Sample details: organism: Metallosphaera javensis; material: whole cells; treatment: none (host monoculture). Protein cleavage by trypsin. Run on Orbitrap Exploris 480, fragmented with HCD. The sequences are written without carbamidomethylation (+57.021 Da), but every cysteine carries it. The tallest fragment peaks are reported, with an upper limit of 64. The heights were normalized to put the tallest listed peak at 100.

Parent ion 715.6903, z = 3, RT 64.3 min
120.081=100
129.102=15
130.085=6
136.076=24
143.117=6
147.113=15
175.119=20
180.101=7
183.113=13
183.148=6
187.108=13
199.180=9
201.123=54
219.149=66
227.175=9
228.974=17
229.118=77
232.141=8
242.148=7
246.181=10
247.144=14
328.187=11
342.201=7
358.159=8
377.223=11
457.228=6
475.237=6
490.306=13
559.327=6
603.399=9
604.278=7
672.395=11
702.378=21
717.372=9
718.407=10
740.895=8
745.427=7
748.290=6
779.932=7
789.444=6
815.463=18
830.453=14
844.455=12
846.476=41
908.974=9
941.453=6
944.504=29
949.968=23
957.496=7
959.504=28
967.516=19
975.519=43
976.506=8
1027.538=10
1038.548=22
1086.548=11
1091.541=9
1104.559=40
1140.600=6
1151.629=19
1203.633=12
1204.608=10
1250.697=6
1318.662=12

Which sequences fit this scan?
FVSDTDTEVIAHLIEHYR (prob. 99%)

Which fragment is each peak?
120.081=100 F immonium
129.102=15 n/a
130.085=6 n/a
136.076=24 Y immonium
143.117=6 n/a
147.113=15 n/a
175.119=20 y1+
180.101=7 n/a
183.113=13 n/a
183.148=6 n/a
187.108=13 n/a
199.180=9 n/a
201.123=54 n/a
219.149=66 a2+
227.175=9 n/a
228.974=17 n/a
229.118=77 n/a
232.141=8 n/a
242.148=7 n/a
246.181=10 n/a
247.144=14 b2+
328.187=11 n/a
342.201=7 internal EVI
358.159=8 n/a
377.223=11 n/a
457.228=6 y3-H2O+
475.237=6 y3+
490.306=13 n/a
559.327=6 n/a
603.399=9 n/a
604.278=7 y4+
672.395=11 n/a
702.378=21 n/a
717.372=9 y5+
718.407=10 n/a
740.895=8 y12++
745.427=7 n/a
748.290=6 n/a
779.932=7 n/a
789.444=6 n/a
815.463=18 n/a
830.453=14 y6+
844.455=12 n/a
846.476=41 n/a
908.974=9 n/a
941.453=6 y16-NH3++
944.504=29 n/a
949.968=23 y16++
957.496=7 n/a
959.504=28 n/a
967.516=19 y7+
975.519=43 n/a
976.506=8 n/a
1027.538=10 n/a
1038.548=22 y8+
1086.548=11 n/a
1091.541=9 n/a
1104.559=40 n/a
1140.600=6 n/a
1151.629=19 y9+
1203.633=12 n/a
1204.608=10 n/a
1250.697=6 y10+
1318.662=12 n/a